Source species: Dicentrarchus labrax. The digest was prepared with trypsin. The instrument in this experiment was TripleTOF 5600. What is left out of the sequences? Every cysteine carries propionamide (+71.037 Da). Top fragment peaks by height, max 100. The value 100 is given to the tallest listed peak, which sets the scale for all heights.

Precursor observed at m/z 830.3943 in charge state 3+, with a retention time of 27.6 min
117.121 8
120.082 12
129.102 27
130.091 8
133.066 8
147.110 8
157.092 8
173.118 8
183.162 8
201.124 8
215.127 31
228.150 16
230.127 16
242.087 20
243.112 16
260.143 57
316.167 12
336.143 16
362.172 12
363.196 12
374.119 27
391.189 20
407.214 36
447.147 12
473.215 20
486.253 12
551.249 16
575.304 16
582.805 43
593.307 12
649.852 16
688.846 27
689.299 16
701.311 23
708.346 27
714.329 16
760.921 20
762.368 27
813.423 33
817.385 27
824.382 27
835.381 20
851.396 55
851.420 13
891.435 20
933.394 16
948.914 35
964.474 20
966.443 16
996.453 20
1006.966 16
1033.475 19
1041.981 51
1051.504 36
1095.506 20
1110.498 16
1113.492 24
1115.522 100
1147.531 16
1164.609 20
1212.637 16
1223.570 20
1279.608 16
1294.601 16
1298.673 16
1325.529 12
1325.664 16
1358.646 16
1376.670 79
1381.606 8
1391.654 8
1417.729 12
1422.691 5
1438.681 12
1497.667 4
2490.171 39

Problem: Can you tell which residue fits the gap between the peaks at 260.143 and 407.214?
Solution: Gap of 147.071 observed, consistent with residue mass 147.068 for phenylalanine (F).

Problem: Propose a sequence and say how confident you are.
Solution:
- MKFSVDEEFPDLSLHNNHMAK (confident)

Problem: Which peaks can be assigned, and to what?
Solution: imm(F) 120.082; y1-H2O 129.102; y2-NH3 201.124; b2-NH3 243.112; b2 260.143; internal-DEE 374.119; b3 407.214; y4 486.253; b5-H2O 575.304; y10²⁺ 582.805; b5 593.307; y12²⁺ 688.846; b6 708.346; y6 714.329; y13²⁺ 762.368; prec-H2O³⁺ 824.382; y7 851.396; y15²⁺ 891.435; y16²⁺ 948.914; y8 964.474; y18-NH3²⁺ 1033.475; y18²⁺ 1041.981; y9 1051.504; b9 1113.492; y19²⁺ 1115.522; y10 1164.609; y11 1279.608; y12-H2O 1358.646; y12 1376.670; b12 1438.681

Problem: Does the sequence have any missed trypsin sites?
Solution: The peptide has 1, after K2.

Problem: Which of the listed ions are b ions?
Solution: b2, b3, b5, b6, b9 and b12.

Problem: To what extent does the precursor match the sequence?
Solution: Using the theoretical m/z of 830.3911, one obtains an error of +3.8 ppm.